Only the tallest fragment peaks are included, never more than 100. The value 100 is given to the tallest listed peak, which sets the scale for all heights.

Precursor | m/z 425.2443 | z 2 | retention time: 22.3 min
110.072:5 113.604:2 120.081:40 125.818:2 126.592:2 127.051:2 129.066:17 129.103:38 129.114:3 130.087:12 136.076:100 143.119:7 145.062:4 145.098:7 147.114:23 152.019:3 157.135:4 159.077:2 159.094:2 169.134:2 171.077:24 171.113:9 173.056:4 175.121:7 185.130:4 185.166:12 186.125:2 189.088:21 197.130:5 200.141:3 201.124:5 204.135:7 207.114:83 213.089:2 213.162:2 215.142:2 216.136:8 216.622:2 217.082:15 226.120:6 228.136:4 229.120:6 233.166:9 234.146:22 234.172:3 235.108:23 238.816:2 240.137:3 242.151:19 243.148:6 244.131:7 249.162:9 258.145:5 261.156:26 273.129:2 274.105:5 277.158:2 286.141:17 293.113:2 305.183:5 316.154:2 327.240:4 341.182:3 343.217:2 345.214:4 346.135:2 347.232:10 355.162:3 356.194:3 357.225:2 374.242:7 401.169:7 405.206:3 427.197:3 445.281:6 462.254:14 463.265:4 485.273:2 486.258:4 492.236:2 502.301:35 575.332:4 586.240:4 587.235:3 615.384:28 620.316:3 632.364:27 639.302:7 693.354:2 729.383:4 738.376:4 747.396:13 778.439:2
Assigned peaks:
  147.114 y1 +K
  261.156 y2 +N
  374.242 y3 +L
  445.281 y4 +A
  502.301 y5 +G
  615.384 y6 +I
  778.439 y7 +Y
  235.108 b2 +AY
  129.103 y1-H2O
  130.087 y1-NH3
  243.148 y2-H2O
  244.131 y2-NH3
  485.273 y5-NH3
  207.114 a2
  242.151 IGA internal
  356.194 GALN internal
  136.076 imm. Y
Peptide call: AYIGALNK (prob. 99%)
Chemical formula: C39H64N10O11; Theoretical neutral mass: 848.4756 Da; Cleavages seen: 7 of 7; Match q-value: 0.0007; Residues whose order the peaks leave open: none
Further peaks fit a co-eluting peptide: TDGIDLSK, charge 2, m/z 424.72; its peaks: b2 217.082, y2 234.146, b3 274.105, y3 347.232, y4 462.254, y6 632.364

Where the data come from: Enzyme: trypsin. The method of fragmentation was HCD.